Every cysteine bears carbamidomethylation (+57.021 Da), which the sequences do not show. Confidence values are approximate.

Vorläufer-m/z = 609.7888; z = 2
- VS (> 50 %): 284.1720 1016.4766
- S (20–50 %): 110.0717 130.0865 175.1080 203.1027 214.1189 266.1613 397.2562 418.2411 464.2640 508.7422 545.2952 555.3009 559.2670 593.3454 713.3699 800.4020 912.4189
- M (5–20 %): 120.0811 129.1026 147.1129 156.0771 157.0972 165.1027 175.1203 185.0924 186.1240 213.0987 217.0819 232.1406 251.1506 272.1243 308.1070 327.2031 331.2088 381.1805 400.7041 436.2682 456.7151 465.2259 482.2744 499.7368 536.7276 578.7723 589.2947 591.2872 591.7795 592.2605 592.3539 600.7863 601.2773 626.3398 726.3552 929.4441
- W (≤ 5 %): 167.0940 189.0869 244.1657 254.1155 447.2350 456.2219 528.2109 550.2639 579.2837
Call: TTSESSAHSVGR
Confidence: very strong, 99%
Other possibilities: none found
PTMs: none
Chemical formula: C47H79N17O21
Calculated mass: 1217.5636 Da
Precursor error: -0.5 ppm
Matched intensity: 48%
Bond coverage: 11 of 11
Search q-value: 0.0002
Species: Gallus gallus
Precursor neutral mass: 1217.563 Da
Order taken from the database: none
Peak identities:
* 110.0717 = imm. H
* 129.1026 = VG-28 internal
* 157.0972 = VG internal
* 175.1080 = a2
* 175.1203 = y1
* 185.0924 = b2-18
* 189.0869 = TS internal
* 203.1027 = b2
* 217.0819 = SE internal
* 232.1406 = y2
* 272.1243 = b3-18
* 331.2088 = y3
* 400.7041 = y8^2+
* 418.2411 = y4
* 456.2219 = y9-18^2+
* 456.7151 = y9-17^2+
* 465.2259 = y9^2+
* 499.7368 = y10-18^2+
* 508.7422 = y10^2+
* 550.2639 = y11-18^2+
* 555.3009 = y5
* 559.2670 = y11^2+
* 600.7863 = prec-18^2+
* 601.2773 = prec-17^2+
* 626.3398 = y6
* 713.3699 = y7
* 800.4020 = y8
* 912.4189 = y9-17
* 929.4441 = y9
* 1016.4766 = y10

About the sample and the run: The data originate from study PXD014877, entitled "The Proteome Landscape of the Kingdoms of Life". Conditions of this sample: organism: Gallus gallus; fraction: high-pH fraction 7. The proteins underwent trypsin digestion. Tandem mass spectra were obtained on Q Exactive by means of HCD fragmentation.